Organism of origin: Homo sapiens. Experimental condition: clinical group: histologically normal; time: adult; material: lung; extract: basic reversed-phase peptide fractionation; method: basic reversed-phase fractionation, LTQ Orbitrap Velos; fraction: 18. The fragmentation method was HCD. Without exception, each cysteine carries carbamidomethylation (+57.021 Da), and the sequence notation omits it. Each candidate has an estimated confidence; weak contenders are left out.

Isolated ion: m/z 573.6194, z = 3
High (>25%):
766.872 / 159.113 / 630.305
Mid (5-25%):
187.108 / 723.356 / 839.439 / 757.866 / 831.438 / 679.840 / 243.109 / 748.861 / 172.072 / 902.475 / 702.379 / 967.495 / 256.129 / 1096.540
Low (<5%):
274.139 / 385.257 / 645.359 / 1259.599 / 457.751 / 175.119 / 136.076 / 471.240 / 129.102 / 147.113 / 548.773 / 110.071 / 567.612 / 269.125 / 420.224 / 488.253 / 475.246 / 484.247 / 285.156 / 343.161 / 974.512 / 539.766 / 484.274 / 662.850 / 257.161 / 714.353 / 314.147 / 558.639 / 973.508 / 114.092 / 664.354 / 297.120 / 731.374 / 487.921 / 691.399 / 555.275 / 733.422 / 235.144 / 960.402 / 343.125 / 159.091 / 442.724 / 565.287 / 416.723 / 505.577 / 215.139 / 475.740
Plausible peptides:
1. SVSSVYEQHESTPLR | 0.99
Modifications: none
Monoisotopic mass: 1717.8271 Da
Mass error: +5.4 ppm
Matched intensity: 75%
Bonds covered: 10 of 14
Protein match: Fibronectin (FN1, P02751)
Residues: 1428-1442
Stretches of unproven order: S1-V2, E10-T12, P13-L14
Fragment assignments: 110.071 = imm(H), 136.076 = imm(Y), 159.113 = a2, 175.119 = y1, 187.108 = b2, 235.144 = y4-NH3(2+), 256.129 = b3-H2O, 274.139 = b3, 343.161 = b4-H2O, 385.257 = y3, 420.224 = y7(2+), 475.246 = y8-H2O(2+), 475.740 = y8-NH3(2+), 484.247 = y8(2+), 539.766 = y9-H2O(2+), 548.773 = y9(2+), 567.612 = prec-H2O(3+), 630.305 = y10(2+), 679.840 = y11(2+), 702.379 = y6, 714.353 = y12-H2O(2+), 723.356 = y12(2+), 757.866 = y13-H2O(2+), 766.872 = y13(2+), 839.439 = y7, 967.495 = y8, 1096.540 = y9, 1259.599 = y10